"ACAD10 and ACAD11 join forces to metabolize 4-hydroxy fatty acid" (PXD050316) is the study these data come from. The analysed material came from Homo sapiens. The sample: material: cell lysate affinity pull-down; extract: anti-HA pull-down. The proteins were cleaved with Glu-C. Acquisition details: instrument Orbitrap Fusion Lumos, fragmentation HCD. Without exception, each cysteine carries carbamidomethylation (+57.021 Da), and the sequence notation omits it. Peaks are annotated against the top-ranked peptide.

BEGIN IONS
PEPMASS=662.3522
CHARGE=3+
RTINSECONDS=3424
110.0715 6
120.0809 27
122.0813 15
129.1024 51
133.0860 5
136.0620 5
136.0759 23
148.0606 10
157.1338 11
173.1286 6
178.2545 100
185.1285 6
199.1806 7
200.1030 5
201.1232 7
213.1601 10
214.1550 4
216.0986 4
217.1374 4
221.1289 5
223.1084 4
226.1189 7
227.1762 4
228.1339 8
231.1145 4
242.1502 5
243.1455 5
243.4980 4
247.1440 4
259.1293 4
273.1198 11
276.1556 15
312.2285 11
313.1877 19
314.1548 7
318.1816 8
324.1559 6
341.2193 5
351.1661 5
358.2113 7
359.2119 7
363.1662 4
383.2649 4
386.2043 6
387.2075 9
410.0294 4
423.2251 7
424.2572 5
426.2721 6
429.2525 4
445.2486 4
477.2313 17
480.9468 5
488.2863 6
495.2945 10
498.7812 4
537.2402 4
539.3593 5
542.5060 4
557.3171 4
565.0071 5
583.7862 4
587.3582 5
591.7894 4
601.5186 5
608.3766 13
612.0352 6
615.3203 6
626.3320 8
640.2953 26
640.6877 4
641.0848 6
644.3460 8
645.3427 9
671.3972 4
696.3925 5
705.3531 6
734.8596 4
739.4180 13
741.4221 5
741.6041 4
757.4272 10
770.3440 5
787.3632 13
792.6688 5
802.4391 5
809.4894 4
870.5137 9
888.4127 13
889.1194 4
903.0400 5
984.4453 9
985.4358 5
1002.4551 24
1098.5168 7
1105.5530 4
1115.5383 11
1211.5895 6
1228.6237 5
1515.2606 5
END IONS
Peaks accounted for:
- y1 +E, 148.0606
- y2 +K, 276.1556
- y4 +SN, 477.2313
- y5 +Y, 640.2953
- y6 +F, 787.3632
- y7 +T, 888.4127
- y8 +N, 1002.4551
- y9 +I, 1115.5383
- y10 +I, 1228.6237
- b2 +IA, 185.1285
- b3 +Q, 313.1877
- b4 +L, 426.2721
- b5 +M, 557.3171
- b6 +S, 644.3460
- b7 +L, 757.4272
- b8 +I, 870.5137
- y2-NH3, 259.1293
- y6-NH3, 770.3440
- y8-H2O, 984.4453
- y8-NH3, 985.4358
- y9-NH3, 1098.5168
- y10-NH3, 1211.5895
- b6-H2O, 626.3320
- b7-H2O, 739.4180
- a2, 157.1338
- int IIN, 341.2193
- int NTF, 363.1662
- int LMSL, 445.2486
- immonium F, 120.0809
- immonium Y, 136.0759
Peptide call: IAQLMSLIINTFYSNKE
Posterior probability: 99%
Calculated monoisotopic mass: 1984.0339 Da
Error: +0.4 ppm
Share of listed intensity explained: 38%
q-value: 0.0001
Neutral mass: 1984.035 Da
Residues whose order the peaks leave open: I1-A2, S14-N15